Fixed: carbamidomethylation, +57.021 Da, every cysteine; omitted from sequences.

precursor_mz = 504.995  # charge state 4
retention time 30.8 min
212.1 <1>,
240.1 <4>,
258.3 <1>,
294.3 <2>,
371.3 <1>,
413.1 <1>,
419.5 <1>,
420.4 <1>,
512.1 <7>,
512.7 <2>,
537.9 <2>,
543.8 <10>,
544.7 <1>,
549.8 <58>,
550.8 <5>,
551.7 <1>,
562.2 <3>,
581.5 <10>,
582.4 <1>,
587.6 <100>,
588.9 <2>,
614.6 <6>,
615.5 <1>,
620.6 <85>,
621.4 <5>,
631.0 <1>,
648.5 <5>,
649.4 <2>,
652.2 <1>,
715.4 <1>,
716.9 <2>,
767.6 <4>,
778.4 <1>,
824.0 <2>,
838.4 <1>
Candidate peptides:
* GTVIITHGHGEHSESYHR - high
Chemical formula: C86H129N29O28
Theoretical neutral mass: 2015.9562 Da
Bond coverage: 6 of 17
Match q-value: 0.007
Protein match: Lysophospholipase (B9G79_03735, A0A1Z3N5J5)
Position in protein: 29-46
Organism: Bdellovibrio bacteriovorus
Residues the ladder does not order: G1-V3, G8-E14, S15-R18
Peak assignments: 587.6 (y15^3); 620.6 (b12^2 or y16^3); 549.8 (y14^3); 581.5 (y15-18^3); 543.8 (y14-18^3); 512.1 (y13^3); 648.5 (y11^2); 240.1 (b3-18); 767.6 (y13^2); 562.2 (y4); 716.9 (y12^2)

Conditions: Conditions of this sample: organism: Bdellovibrio bacteriovorus; material: cells; extract: sucrose gradient top fraction (soluble cytosolic proteins); method: LTQ Orbitrap Velos, CID, 120 min stepped gradient. Enzyme: trypsin. The data were collected using CID fragmentation. The fragment scans are low resolution (about ±0.5 m/z).